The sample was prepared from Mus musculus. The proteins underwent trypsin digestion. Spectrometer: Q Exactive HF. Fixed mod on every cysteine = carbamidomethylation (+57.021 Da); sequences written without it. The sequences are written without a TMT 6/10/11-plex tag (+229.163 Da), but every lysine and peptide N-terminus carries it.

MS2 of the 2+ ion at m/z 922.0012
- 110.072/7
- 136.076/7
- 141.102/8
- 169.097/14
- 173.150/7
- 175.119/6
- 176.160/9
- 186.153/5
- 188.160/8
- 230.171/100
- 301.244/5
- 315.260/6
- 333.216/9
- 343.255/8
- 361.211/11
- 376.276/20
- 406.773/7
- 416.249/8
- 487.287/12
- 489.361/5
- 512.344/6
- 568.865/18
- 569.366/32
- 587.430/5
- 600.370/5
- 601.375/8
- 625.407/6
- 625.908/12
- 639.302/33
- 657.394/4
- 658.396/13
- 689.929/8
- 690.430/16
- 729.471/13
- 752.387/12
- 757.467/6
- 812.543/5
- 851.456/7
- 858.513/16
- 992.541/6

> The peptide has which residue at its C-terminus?
Lysine (K).

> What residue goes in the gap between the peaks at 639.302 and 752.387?
The separation is 113.085, consistent with leucine or isoleucine (L/I) at residue mass 113.084.

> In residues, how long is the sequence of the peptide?
12 amino acid residues.

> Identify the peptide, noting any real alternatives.
  MYDLVAGSQCLK, 99%

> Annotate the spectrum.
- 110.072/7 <unassigned>
- 136.076/7 <imm Y>
- 141.102/8 <unassigned>
- 169.097/14 <unassigned>
- 173.150/7 <unassigned>
- 175.119/6 <unassigned>
- 176.160/9 <unassigned>
- 186.153/5 <unassigned>
- 188.160/8 <unassigned>
- 230.171/100 <tag ion>
- 301.244/5 <unassigned>
- 315.260/6 <unassigned>
- 333.216/9 <a1>
- 343.255/8 <unassigned>
- 361.211/11 <b1>
- 376.276/20 <y1>
- 406.773/7 <unassigned>
- 416.249/8 <unassigned>
- 487.287/12 <unassigned>
- 489.361/5 <y2>
- 512.344/6 <unassigned>
- 568.865/18 <unassigned>
- 569.366/32 <unassigned>
- 587.430/5 <unassigned>
- 600.370/5 <unassigned>
- 601.375/8 <unassigned>
- 625.407/6 <unassigned>
- 625.908/12 <unassigned>
- 639.302/33 <b3>
- 657.394/4 <unassigned>
- 658.396/13 <unassigned>
- 689.929/8 <unassigned>
- 690.430/16 <unassigned>
- 729.471/13 <unassigned>
- 752.387/12 <b4>
- 757.467/6 <unassigned>
- 812.543/5 <unassigned>
- 851.456/7 <b5>
- 858.513/16 <unassigned>
- 992.541/6 <y7>

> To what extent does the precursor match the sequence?
With a calculated m/z of 921.9965, the error comes to +5.1 ppm.

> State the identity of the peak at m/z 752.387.
m/z 752.387 represents b4, namely the first 4 residues (MYDL), charge 1+.

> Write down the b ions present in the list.
b1, b3, b4 and b5.